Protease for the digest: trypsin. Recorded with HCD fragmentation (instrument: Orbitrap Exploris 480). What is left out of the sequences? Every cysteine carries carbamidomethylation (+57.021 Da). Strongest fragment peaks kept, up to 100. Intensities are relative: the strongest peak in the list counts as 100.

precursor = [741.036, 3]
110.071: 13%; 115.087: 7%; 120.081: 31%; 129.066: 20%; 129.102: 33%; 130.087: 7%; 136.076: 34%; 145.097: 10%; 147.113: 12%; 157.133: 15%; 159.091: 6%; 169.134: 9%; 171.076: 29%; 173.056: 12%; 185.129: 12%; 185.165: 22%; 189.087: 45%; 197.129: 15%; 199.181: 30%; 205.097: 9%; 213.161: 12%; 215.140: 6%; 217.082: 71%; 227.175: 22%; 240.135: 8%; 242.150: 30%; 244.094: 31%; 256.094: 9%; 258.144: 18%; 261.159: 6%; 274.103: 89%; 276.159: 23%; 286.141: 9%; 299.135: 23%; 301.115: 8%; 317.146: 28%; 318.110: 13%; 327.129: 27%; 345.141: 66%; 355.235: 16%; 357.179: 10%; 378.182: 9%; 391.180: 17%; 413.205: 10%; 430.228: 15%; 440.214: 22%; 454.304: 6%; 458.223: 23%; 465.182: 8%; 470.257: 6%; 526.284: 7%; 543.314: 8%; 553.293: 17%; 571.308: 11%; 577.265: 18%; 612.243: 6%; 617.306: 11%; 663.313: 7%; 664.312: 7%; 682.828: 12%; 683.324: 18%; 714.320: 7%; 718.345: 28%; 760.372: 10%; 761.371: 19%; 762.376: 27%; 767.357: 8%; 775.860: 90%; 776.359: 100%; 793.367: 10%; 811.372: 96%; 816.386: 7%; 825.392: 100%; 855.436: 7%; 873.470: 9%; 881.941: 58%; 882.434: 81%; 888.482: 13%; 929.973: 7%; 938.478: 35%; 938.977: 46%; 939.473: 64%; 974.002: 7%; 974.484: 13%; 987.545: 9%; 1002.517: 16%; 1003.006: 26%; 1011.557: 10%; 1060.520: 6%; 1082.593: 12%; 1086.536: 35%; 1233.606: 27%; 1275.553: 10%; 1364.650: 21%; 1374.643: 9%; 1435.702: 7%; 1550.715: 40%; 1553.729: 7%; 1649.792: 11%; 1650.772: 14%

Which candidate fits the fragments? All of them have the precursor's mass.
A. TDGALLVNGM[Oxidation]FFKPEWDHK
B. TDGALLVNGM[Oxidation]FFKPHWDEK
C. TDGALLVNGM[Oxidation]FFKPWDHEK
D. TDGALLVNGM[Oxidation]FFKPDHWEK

Candidate B. Totals of matched b and y ions: 19 for A, 22 for B, 20 for C and 20 for D.

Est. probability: 0.90
Peak labels:
ion	m/z
imm H	110.071
imm F	120.081
GA internal	129.066
y1-H2O	129.102
y1-NH3	130.087
y1	147.113
AL-CO internal	157.133
imm W	159.091
DG internal	173.056
AL internal	185.129
LV-CO internal	185.165
a2	189.087
LL-CO internal	199.181
LV internal	213.161
b2	217.082
LL internal	227.175
GAL internal	242.150
DGA internal	244.094
b3-H2O	256.094
y2-H2O	258.144
b3	274.103
y2	276.159
a4	317.146
b4-H2O	327.129
b4	345.141
GALL internal	355.235
DGAL internal	357.179
y3	391.180
a5	430.228
b5-H2O	440.214
b5	458.223
a6	543.314
b6-H2O	553.293
b6	571.308
y4	577.265
y9²⁺	617.306
y5	714.320
y12-H2O²⁺	767.357
y12²⁺	776.359
y6-H2O	793.367
y6	811.372
y14²⁺	882.434
y15-H2O²⁺	929.973
y15²⁺	938.977
y7	939.473
y16²⁺	974.484
y17²⁺	1003.006
y18²⁺	1060.520
y8	1086.536
y9	1233.606
y13	1650.772